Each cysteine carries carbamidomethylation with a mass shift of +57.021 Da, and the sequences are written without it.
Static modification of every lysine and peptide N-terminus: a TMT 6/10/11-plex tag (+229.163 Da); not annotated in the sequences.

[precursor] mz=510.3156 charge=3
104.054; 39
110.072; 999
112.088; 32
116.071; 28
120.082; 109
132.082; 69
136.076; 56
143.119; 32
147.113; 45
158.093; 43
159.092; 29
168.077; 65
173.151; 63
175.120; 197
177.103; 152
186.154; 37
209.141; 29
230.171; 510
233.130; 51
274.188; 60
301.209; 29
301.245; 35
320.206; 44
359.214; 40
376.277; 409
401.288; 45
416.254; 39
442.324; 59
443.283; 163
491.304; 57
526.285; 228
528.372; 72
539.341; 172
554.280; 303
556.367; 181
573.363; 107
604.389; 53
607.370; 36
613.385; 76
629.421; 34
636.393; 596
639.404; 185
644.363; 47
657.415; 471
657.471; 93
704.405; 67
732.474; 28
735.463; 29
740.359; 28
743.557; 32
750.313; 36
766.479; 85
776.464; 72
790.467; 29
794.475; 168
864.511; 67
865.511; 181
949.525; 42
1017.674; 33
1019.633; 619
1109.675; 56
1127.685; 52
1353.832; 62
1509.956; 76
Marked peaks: y(1)+ 376.277, y(2)+ 539.341, y(3)+ 636.393, y(4)+ 735.463, b(2)+ 443.283, b(3)+ 556.367, b(4)+ 657.415, b(5)+ 794.475, b(4)-H2O+ 639.404, b(5)-H2O+ 776.464, a(1)+ 301.245, a(3)+ 528.372, a(4)+ 629.421, a(5)+ 766.479, imm H 110.072, imm Y 136.076, whole tag 230.171
Top candidate: VNITHVPYK
Confidence: 99%
Mods: only the fixed ones
Chemical formula: C66[13C]8H119N15[15N]2O17
Monoisotopic mass: 1527.9179 Da
Bonds covered: 7 of 8
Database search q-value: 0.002
Source protein: Probable extra-cytoplasmic solute receptor (H16_A0091, Q0KFH8)
Residues: 176-184
Precursor neutral mass: 1527.925 Da

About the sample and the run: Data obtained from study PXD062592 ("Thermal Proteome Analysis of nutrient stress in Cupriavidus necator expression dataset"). The origin of the sample is Cupriavidus necator H16. Conditions of this sample: strain: H16; material: cells. Protease: trypsin. Spectra from Q Exactive. The peak lists were processed by MaxQuant, which moves fragments of known charge to their 1+ m/z.